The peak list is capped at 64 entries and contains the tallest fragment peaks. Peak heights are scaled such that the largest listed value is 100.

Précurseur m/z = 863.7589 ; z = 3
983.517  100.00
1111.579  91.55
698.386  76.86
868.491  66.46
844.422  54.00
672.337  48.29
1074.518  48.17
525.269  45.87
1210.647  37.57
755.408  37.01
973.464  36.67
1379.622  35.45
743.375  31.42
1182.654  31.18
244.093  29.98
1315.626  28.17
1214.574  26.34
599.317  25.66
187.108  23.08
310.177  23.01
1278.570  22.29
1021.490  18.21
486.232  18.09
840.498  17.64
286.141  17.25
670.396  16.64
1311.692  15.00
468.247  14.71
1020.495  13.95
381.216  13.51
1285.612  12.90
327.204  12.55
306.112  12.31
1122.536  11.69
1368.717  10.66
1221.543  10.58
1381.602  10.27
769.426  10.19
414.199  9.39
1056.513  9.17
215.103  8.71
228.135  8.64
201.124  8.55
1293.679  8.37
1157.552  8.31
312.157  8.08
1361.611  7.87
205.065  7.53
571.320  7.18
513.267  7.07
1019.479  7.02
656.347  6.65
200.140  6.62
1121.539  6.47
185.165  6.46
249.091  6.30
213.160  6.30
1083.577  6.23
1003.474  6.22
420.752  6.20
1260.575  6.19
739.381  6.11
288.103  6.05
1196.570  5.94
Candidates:
1) DVDRIVGLDQVTGM[Oxidation]TETAFGSAYK - 0.99
Calculated monoisotopic mass: 2588.2428 Da
Explained intensity: 89%
Backbone bonds with an ion: 20 of 23
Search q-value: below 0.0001
Source protein: Myosin-10 (MYH10, P35580)
Protein positions: 621-644
Species: Homo sapiens
Neutral mass: 2588.255 Da
Order not fixed by the main ion series: D1-V2, D3-R4, Y23-K24
Peak annotations:
983.517  100.00 = b9
1111.579  91.55 = b10
698.386  76.86 = b6
868.491  66.46 = b8
844.422  54.00 = y8
672.337  48.29 = y6
1074.518  48.17 = y10
525.269  45.87 = y5
1210.647  37.57 = b11
755.408  37.01 = b7
973.464  36.67 = y9
1379.622  35.45 = y13
743.375  31.42 = y7
1182.654  31.18 = a11
244.093  29.98 = int(DQ)
1315.626  28.17 = y13-CH4SO
1214.574  26.34 = y12-CH4SO
599.317  25.66 = b5
187.108  23.08 = a2
310.177  23.01 = y2
1278.570  22.29 = y12
1021.490  18.21 = ?
486.232  18.09 = b4
840.498  17.64 = a8
286.141  17.25 = int(GLD)
670.396  16.64 = a6
1311.692  15.00 = b12
468.247  14.71 = y4
1020.495  13.95 = ?
381.216  13.51 = y3
1285.612  12.90 = ?
327.204  12.55 = ?
306.112  12.31 = int(TGM[Oxidation])
1122.536  11.69 = ?
1368.717  10.66 = b13
1221.543  10.58 = y11
1381.602  10.27 = ?
769.426  10.19 = ?
414.199  9.39 = y8-NH3++
1056.513  9.17 = y10-H2O
215.103  8.71 = b2
228.135  8.64 = int(QV)
201.124  8.55 = int(VT)
1293.679  8.37 = b12-H2O
1157.552  8.31 = y11-CH4SO
312.157  8.08 = ?
1361.611  7.87 = y13-H2O
205.065  7.53 = int(GM[Oxidation])
571.320  7.18 = a5
513.267  7.07 = ?
1019.479  7.02 = ?
656.347  6.65 = b12++
200.140  6.62 = int(QV-CO)
1121.539  6.47 = ?
185.165  6.46 = int(IV-CO)
249.091  6.30 = int(M[Oxidation]T)
213.160  6.30 = int(IV)
1083.577  6.23 = a10
1003.474  6.22 = ?
420.752  6.20 = ?
1260.575  6.19 = ?
739.381  6.11 = ?
288.103  6.05 = int(TGM[Oxidation]-H2O)
1196.570  5.94 = ?

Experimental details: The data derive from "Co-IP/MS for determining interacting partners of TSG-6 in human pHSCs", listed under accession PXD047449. Sample source (organism): Homo sapiens. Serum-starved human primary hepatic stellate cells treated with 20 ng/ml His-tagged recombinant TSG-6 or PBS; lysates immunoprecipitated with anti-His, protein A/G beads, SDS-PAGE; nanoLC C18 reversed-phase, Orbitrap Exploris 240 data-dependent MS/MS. The protein sample was treated with trypsin for digestion. The fragmentation method was HCD.